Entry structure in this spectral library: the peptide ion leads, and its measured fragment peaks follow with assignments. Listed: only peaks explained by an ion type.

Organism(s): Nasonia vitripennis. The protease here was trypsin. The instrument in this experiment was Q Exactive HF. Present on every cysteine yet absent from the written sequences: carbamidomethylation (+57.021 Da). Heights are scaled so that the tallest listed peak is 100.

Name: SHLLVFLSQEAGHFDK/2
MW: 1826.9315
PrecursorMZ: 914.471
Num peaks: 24
129.1022 16 y1-H2O
147.1126 9 y1
197.1039 6 a2
225.0978 88 b2
320.1700 8 b3-H2O
338.1815 100 b3
409.2083 7 y3
423.2713 9 a4
451.2659 48 b4
522.3367 7 a5
546.2679 11 y4
550.3341 37 b5
603.2881 12 y5
674.3248 14 y6
697.4014 17 b6
803.3597 7 y7
931.4243 7 y8
1018.4581 35 y9
1131.5472 25 y10
1154.6240 5 b10
1278.6097 60 y11
1377.6785 38 y12
1490.7599 30 y13
1603.8510 18 y14
Match confidence: 0.99

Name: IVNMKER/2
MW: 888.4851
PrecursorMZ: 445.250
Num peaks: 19
72.0813 17 imm V
84.0809 7 imm K-NH3
86.0968 100 imm L/I
87.0557 2 imm N
175.1184 13 y1
185.1646 85 a2
213.1596 28 b2
214.1173 5 int VN
304.1598 2 y2
327.2007 10 b3
330.6569 8 y5-NH3^2
339.1723 29 y5^2
380.1931 2 y6-NH3^2
388.7070 40 y6^2
432.2557 14 y3
563.2957 16 y4
660.3147 8 y5-NH3
677.3384 66 y5
776.4121 10 y6
Match confidence: 0.99